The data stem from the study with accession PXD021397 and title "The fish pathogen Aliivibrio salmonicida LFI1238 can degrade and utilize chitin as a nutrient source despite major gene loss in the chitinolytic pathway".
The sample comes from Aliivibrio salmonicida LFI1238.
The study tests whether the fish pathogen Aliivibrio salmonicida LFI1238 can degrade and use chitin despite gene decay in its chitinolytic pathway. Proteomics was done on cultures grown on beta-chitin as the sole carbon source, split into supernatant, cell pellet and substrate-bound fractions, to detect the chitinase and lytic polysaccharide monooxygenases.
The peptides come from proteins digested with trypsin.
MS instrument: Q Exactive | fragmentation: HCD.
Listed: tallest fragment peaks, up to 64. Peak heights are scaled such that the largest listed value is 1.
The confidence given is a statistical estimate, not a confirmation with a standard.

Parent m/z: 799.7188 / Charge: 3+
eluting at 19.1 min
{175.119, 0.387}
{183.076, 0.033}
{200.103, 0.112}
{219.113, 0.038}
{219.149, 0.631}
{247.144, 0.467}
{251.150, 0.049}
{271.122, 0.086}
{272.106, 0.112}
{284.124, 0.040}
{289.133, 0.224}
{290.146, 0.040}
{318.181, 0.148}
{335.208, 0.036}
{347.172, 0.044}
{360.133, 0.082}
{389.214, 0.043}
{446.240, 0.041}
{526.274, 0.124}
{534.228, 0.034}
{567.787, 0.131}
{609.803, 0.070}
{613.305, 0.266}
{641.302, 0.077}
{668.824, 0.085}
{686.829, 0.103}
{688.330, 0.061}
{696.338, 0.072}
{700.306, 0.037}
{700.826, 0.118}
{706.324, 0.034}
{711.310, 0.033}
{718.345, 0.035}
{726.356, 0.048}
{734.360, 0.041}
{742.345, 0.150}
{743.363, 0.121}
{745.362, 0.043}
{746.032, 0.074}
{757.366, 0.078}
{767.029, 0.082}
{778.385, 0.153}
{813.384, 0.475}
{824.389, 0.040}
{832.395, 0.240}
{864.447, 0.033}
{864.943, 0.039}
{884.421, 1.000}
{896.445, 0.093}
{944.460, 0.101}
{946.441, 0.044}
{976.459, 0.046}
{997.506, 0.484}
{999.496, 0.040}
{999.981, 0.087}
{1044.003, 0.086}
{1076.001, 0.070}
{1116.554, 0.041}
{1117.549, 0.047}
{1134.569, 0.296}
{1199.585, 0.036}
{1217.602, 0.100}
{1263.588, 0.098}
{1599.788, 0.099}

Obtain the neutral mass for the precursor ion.
2396.135 Da, which is the difference m/z − 1.00728 multiplied by 3.

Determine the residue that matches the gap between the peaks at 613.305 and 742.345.
The observed gap, 129.040, agrees with the residue mass of glutamate (E), 129.043.

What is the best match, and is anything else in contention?
VFAQC(cam)KPDAVM(ox)HLAAESHVDR, 0.99

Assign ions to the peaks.
y(1) at 175.12, AQ internal at 200.10, FA internal at 219.11, a(2) at 219.15, b(2) at 247.14, HL internal at 251.15, PDA internal at 284.12, C(cam)K internal at 289.13, y(2) at 290.15, b(3) at 318.18, FAQ internal at 347.17, AQC(cam) internal at 360.13, y(3) at 389.21, b(4) at 446.24, y(4) at 526.27, y(10)²⁺ at 567.79, y(5) at 613.31, y(11)²⁺ at 641.30, b(12)²⁺ at 700.83, y(13)²⁺ at 726.36, b(6) at 734.36, y(6) at 742.35, b(13)²⁺ at 757.37, precursor-CH4SO³⁺ at 778.39, y(7) at 813.38, y(15)²⁺ at 832.40, y(16)-CH4SO²⁺ at 864.45, y(16)-CH4SO²⁺ iso1 at 864.94, y(8) at 884.42, y(16)²⁺ at 896.45, y(17)-CH4SO²⁺ at 944.46, b(8) at 946.44, y(17)²⁺ at 976.46, y(9) at 997.51, y(19)-CH4SO²⁺ at 1044.00, y(19)²⁺ at 1076.00, b(10) at 1116.55, b(10) iso1 at 1117.55, y(10) at 1134.57, b(11)-CH4SO at 1199.59, y(11)-CH4SO at 1217.60, b(11) at 1263.59, y(15)-CH4SO at 1599.79

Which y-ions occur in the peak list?
y1, y2, y3, y4, y5, y6, y7, y8, y9, y10, y11, y13, y15, y16, y17 and y19.

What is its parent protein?
dTDP-glucose 4,6-dehydratase (rmlB, B6EHC6), residues 68 to 88.